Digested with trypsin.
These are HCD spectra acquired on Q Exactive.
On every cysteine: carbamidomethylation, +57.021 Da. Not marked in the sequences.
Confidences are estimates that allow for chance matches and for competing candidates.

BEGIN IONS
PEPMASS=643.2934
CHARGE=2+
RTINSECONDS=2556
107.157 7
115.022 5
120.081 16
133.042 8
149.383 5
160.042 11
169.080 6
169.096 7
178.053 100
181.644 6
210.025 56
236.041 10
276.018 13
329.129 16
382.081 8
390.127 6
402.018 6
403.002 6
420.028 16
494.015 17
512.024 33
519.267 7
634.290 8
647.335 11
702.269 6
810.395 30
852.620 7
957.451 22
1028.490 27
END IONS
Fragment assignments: y6 (810.395), y8 (1028.490), y7 (957.451), b3 (329.129), immonium F (120.081), y5 (647.335), a1 (133.042), parent-H2O(2+) (634.290), y4 (519.267)
Candidates:
  CPAFYQNMVR - 99%
Elemental formula: C56H84N16O15S2
Bond coverage: 5 of 9
Residues the ladder does not order: C1-P2, N7-R10